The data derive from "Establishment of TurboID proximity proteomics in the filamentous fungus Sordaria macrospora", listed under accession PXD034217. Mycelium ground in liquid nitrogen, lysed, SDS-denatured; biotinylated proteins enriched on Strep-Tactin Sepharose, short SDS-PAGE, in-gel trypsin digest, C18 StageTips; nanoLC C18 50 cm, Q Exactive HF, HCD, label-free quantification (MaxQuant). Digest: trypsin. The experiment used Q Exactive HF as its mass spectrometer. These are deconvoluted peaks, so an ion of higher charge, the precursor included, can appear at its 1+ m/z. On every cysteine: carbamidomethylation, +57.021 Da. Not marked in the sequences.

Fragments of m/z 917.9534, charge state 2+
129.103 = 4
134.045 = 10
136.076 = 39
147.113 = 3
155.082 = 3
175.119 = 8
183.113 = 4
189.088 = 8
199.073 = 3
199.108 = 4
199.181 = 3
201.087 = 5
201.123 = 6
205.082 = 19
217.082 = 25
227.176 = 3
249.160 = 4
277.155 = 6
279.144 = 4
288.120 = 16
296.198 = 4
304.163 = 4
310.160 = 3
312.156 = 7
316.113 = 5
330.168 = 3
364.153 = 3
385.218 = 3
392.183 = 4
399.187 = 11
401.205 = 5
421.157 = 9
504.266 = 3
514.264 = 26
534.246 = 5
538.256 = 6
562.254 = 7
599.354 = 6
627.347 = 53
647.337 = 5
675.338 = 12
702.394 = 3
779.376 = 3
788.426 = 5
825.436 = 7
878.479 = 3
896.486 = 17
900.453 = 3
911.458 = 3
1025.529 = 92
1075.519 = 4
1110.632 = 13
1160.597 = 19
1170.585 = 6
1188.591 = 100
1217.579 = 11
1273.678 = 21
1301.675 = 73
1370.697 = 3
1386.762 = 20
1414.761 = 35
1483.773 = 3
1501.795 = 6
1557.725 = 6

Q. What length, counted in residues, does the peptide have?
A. A total of 16 residues.

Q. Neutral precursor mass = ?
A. In daltons, 1833.892, from (m/z − 1.00728) × 2.

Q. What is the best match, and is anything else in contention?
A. LRDEIPTAEYLISEAD
ID confidence: 99%

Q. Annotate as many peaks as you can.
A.
y1: 134.045
immonium Y: 136.076
internal IS-H2O: 183.113
internal SE-CO: 189.088
internal SE-H2O: 199.073
internal PT: 199.108
internal LI-CO: 199.181
internal AE: 201.087
internal IS: 201.123
y2: 205.082
internal SE: 217.082
internal LI: 227.176
internal YL-CO: 249.160
internal YL: 277.155
internal SEA: 288.120
internal ISE-H2O: 312.156
y3-H2O: 316.113
internal ISE: 330.168
internal AEY: 364.153
b3: 385.218
internal PTAE: 399.187
internal ISEA: 401.205
y4: 421.157
b9-H2O(2+): 504.266
b4: 514.264
y5: 534.246
internal PTAEY: 562.254
a5: 599.354
b5: 627.347
internal PTAEYL: 675.338
b8-H2O: 878.479
b8: 896.486
b9: 1025.529
a10: 1160.597
b10-H2O: 1170.585
b10: 1188.591
a11: 1273.678
b11: 1301.675
a12: 1386.762
b12: 1414.761
b13-H2O: 1483.773
b13: 1501.795

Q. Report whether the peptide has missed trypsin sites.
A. 1 missed: after R2.

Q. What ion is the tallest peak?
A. m/z 1188.591 is labelled b10, which refers to the first 10 residues (LRDEIPTAEY), charge 1+.